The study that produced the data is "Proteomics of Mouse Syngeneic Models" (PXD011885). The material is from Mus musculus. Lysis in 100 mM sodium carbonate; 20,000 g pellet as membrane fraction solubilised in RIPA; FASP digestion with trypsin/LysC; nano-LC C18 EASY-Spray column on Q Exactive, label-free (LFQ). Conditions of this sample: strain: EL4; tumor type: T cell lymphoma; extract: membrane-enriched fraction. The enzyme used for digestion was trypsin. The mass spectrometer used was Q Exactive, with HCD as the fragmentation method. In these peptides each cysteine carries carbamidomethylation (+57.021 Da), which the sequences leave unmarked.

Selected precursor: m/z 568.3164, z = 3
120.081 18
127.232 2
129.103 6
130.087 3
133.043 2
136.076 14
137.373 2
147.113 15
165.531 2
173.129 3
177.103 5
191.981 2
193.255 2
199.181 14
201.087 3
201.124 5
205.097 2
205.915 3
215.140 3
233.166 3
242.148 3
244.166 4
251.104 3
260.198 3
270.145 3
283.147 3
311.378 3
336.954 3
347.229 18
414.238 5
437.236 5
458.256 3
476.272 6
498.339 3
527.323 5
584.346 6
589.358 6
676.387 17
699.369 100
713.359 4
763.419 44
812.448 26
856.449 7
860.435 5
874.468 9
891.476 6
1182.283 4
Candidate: KGIDLGDIQSSIESIK 0.99
Mods: none
Theoretical neutral mass: 1701.9149 Da
Precursor error: +7.3 ppm
Share of listed intensity explained: 72%
Backbone bonds with an ion: 12 of 15
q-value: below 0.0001
Order taken from the database: K1-D4
Identified fragments: 129.103 -> y1-H2O+, 130.087 -> y1-NH3+, 147.113 -> y1+, 173.129 -> internal SI-CO, 201.124 -> internal SI, 242.148 -> internal IQ, 260.198 -> y2+, 347.229 -> y3+, 414.238 -> b4+, 437.236 -> y8-H2O++, 458.256 -> y4-H2O+, 476.272 -> y4+, 527.323 -> b5+, 584.346 -> b6+, 589.358 -> y5+, 676.387 -> y6+, 699.369 -> b7+, 713.359 -> b14-H2O++, 763.419 -> y7+, 812.448 -> b8+, 874.468 -> y8-NH3+, 891.476 -> y8+